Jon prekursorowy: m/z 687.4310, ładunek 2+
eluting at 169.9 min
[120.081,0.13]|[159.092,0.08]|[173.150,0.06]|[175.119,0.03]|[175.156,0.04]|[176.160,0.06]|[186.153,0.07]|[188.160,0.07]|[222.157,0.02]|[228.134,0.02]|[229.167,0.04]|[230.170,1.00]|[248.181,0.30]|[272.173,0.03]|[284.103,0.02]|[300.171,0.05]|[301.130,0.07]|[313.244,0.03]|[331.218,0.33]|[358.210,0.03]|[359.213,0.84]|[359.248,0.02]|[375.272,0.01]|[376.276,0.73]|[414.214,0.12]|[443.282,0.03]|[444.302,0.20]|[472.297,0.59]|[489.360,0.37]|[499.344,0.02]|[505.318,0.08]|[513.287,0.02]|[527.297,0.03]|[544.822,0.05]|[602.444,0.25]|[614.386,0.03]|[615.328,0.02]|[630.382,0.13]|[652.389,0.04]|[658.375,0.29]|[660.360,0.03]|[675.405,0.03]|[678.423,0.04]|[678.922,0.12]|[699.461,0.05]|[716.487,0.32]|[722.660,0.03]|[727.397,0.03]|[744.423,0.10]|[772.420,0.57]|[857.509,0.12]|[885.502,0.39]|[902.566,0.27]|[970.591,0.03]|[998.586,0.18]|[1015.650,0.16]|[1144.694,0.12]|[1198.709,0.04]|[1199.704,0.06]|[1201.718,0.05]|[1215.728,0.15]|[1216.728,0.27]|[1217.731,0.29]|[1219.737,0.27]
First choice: [TMT6plex]-ELWNLLK[TMT6plex]
Probability: 99%
Not ruled out: none found
Formula: C60[13C]8H110N12[15N]2O15
Intensity explained: 74%
Backbone bonds with an ion: 6 of 6
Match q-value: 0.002
Protein: Inhibitor of nuclear factor kappa-B kinase subunit beta (IKBKB, O14920)
Residues: 653-659
Organism: Homo sapiens
Measured neutral mass: 1372.847 Da
Stretches of unproven order: none
Assigned peaks:
159.092	immonium W
228.134	internal NL
230.170	cleaved tag
300.171	internal LW
301.130	internal WN
331.218	a1
359.213	b1
359.248	y1-NH3
376.276	y1
414.214	internal LWN
444.302	a2
472.297	b2
489.360	y2
527.297	internal LWNL
602.444	y3
630.382	a3
658.375	b3
678.423	prec-H2O++
678.922	prec-NH3++
699.461	y4-NH3
716.487	y4
744.423	a4
772.420	b4
857.509	a5
885.502	b5
902.566	y5
970.591	a6
998.586	b6
1015.650	y6

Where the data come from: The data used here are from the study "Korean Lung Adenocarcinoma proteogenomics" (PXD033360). Sample source (organism): Homo sapiens. Sample details: material: lung tissue; clinical group: never-smoker lung adenocarcinoma without EGFR or ALK alteration; extract: tryptic peptides, high-pH reversed-phase fraction, global proteome; fraction: 24. For digestion, trypsin was used. Instrument used: Q Exactive. Fragmentation used: HCD.